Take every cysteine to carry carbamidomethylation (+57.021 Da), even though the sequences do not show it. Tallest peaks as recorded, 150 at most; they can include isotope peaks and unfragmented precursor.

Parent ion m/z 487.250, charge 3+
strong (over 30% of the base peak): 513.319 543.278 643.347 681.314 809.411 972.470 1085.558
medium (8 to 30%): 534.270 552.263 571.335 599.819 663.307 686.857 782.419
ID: SSSLLYKEEFEK
Estimated probability: 0.99
Elemental formula: C66H102N14O23 | Explained intensity: 85% | Cleavages seen: 8 of 11 | Cleavage: one end was not made by the enzyme | Stretches of unproven order: E9-K12
Peak assignments: 534.27 y8-H2O++ | 543.28 y8++ | 552.26 y4 | 599.82 y9++ | 643.35 y10++ | 663.31 y5-H2O | 681.31 y5 | 686.86 y11++ | 809.41 y6 | 972.47 y7 | 1085.56 y8

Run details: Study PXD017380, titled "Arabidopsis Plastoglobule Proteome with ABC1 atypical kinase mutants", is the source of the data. This one is from Arabidopsis thaliana. Sample conditions: strain: Col-0; time: 2.5 weeks growth; medium: soil, 16 hour photoperiod. The proteins underwent trypsin digestion. Note that the instrument was Q Exactive.